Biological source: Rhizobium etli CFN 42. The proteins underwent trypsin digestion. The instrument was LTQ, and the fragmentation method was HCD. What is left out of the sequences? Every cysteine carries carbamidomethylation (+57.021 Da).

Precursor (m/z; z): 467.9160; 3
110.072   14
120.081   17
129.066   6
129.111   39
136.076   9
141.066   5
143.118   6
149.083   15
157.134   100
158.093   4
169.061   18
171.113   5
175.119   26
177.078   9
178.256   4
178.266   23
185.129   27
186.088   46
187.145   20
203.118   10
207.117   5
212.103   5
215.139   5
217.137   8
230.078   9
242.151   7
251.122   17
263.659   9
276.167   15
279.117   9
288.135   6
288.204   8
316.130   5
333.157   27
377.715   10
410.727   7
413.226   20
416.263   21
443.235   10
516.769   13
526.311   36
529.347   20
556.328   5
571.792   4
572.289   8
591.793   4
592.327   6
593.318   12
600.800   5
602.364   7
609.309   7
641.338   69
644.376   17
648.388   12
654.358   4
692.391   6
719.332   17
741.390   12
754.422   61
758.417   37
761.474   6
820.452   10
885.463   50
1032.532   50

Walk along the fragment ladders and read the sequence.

Charge 3+ and m/z 467.9160 put the neutral mass of the precursor at 1400.726 Da.

The y ladder begins at 19.018 (water plus a proton) and is read from the C-terminus:
y1 175.119: +156.101 = R
y2 276.167: +101.048 = T
y3 413.226: +137.059 = H
y4 526.311: +113.085 = L/I
y5 641.338: +115.027 = D
y6 754.422: +113.084 = L/I
y7 885.463: +131.041 = M
y8 1032.532: +147.069 = F
MH+ exceeds the last y ion by 369.20, corresponding to a gap, left open

The b ions, taken from the N-terminus, build up from a proton (1.007):
b2 185.129: +184.122 = a gap that could be A + L/I
b3 242.151: +57.022 = G

Across the two ladders, b 242.151 to the complement of y 1032.532: 128.06 = Q

So far the sequence reads [184.122]GQFMLDLHTR, with masses in place of the unread parts. Any L could be I.

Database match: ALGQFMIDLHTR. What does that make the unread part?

AL weighs 184.121, for the gap of 184.122.
The peptide's calculated mass is 1400.723 Da.

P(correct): 99%
Explained peaks: 157.134: a2, 641.338: y5, 754.422: y6, 1032.532: y8, 885.463: y7, 186.088: int(GQ), 526.311: y4, 185.129: b2, 333.157: int(GQF), 175.119: y1, 413.226: y3, 251.122: int(FM-CO), 120.081: F immonium, 276.167: y2, 110.072: H immonium, 516.769: y8 2+, 377.715: y6 2+, 443.235: y7 2+, 263.659: y4 2+, 279.117: int(FM), 572.289: y9-NH3 2+, 609.309: y10 2+, 242.151: b3, 143.118: int(LG-CO), 600.800: y10-NH3 2+, 171.113: int(LG), 207.117: y3 2+, 158.093: y1-NH3, 571.792: y9-H2O 2+